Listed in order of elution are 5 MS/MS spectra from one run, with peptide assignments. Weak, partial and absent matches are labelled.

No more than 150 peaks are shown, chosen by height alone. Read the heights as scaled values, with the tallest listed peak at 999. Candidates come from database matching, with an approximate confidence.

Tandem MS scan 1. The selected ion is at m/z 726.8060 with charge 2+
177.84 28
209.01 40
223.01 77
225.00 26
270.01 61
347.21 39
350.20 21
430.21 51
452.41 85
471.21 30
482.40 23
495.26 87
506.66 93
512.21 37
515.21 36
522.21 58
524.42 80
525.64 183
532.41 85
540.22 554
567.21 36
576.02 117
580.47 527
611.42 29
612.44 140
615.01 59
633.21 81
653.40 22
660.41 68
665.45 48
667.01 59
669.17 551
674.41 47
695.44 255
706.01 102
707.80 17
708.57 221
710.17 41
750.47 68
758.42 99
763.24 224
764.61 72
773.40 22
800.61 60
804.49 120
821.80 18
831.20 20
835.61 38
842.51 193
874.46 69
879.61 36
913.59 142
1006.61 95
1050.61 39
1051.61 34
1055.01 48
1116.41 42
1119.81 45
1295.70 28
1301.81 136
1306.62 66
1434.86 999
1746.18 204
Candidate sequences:
- DGMVHAFDGGQYR: probable, 85%
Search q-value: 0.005; Taxon: Desulfonema limicola; Observed mass: 1451.597 Da
Assignments: 512.21 is a5, 522.21 is b5-H2O, 540.22 is b5, 580.47 is y5, 611.42 is b6, 660.41 is y12-H2O²⁺, 669.17 is y12²⁺, 695.44 is y6, 758.42 is b7, 842.51 is y7, 913.59 is y8, 1050.61 is y9

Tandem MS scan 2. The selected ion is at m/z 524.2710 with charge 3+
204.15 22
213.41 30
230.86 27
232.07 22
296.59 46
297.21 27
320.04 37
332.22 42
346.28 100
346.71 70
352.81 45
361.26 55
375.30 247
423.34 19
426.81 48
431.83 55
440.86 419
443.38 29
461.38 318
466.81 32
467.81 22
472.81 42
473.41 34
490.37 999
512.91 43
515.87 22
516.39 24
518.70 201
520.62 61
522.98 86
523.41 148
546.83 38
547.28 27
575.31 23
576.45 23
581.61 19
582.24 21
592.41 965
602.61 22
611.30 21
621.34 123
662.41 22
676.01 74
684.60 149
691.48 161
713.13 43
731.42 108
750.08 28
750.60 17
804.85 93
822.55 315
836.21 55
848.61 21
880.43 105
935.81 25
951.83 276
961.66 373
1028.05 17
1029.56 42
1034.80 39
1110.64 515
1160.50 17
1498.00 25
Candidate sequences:
- AEFLNSSLAYEQAK: likely, 65%
Observed mass: 1569.791 Da
Assignments: 346.28 is y3, 375.30 is b7²⁺, 431.83 is b8²⁺, 443.38 is b4-H2O, 461.38 is b4, 518.70 is parent-H2O³⁺, 546.83 is y10-H2O²⁺, 575.31 is b5, 621.34 is y5-NH3, 662.41 is b6, 691.48 is y6-H2O, 713.13 is b13²⁺, 731.42 is b7-H2O, 822.55 is y7, 1110.64 is y10

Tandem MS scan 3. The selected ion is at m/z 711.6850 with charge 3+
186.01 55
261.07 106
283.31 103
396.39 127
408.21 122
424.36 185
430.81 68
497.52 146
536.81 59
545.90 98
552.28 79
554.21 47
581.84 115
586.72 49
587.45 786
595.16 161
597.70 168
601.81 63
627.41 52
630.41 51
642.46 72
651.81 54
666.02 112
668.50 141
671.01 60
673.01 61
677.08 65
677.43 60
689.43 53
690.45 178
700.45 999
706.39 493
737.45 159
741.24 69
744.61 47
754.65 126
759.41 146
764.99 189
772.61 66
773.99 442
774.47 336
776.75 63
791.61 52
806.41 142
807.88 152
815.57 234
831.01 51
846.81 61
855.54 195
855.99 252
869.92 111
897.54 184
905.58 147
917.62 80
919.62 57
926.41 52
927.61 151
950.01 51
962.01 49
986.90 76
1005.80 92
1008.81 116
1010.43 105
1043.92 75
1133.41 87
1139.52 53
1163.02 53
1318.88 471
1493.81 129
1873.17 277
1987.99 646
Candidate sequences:
- LDGKPVSYTEVEVEYYNK: likely, 80%
Observed mass: 2132.033 Da
Assignments: 396.39 is b4-H2O, 408.21 is y6²⁺, 424.36 is y3, 430.81 is b8²⁺, 545.90 is b10²⁺, 587.45 is y4, 700.45 is b13-H2O²⁺, 764.99 is b14-H2O²⁺, 773.99 is b14²⁺, 815.57 is y6, 855.54 is b15²⁺, 927.61 is y7-NH3, 1010.43 is y17²⁺, 1318.88 is b12, 1873.17 is b16

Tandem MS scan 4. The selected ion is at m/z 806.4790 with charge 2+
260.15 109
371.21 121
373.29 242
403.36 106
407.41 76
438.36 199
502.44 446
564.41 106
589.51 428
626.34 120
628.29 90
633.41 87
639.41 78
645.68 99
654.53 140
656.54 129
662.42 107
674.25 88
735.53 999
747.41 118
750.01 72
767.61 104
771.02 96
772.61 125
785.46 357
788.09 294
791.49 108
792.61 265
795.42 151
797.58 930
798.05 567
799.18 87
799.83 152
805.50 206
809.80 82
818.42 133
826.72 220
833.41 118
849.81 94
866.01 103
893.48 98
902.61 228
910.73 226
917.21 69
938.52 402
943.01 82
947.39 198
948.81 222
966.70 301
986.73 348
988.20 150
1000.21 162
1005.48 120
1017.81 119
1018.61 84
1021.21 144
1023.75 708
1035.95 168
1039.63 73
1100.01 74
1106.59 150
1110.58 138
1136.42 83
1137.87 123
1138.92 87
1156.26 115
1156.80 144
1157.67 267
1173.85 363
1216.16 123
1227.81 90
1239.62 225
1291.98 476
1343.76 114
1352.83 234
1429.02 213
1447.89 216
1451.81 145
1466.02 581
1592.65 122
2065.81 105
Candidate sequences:
- SLPSKIGNLLDLTLK: probable, 90%
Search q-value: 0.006; Taxon: Desulfonema limicola; Observed mass: 1610.943 Da
Assignments: 589.51 is y5, 910.73 is b9, 986.73 is y9, 1023.75 is b10, 1100.01 is y10, 1227.81 is y11, 1352.83 is b13, 1447.89 is b14-H2O, 1466.02 is b14

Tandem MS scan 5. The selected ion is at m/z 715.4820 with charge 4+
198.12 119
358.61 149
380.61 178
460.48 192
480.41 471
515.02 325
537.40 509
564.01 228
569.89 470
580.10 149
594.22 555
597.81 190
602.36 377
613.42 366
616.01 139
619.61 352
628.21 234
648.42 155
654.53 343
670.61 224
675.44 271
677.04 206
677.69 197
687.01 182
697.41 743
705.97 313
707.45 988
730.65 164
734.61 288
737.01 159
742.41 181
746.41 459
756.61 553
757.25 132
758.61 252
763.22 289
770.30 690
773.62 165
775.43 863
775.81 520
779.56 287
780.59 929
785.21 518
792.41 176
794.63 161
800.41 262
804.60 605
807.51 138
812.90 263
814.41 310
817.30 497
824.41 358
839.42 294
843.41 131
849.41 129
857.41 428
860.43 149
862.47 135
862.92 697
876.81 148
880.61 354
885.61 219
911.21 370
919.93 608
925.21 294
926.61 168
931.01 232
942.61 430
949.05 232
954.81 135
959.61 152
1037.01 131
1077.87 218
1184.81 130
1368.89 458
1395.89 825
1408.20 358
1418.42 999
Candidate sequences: no reliable match
Observed mass: 2857.899 Da

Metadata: In terms of species, the sample is from Desulfonema limicola str. Jadebusen. The proteins underwent trypsin digestion. Data were collected on Bruker Daltonics amaZon series. The fragment scans are low resolution (about ±0.5 m/z).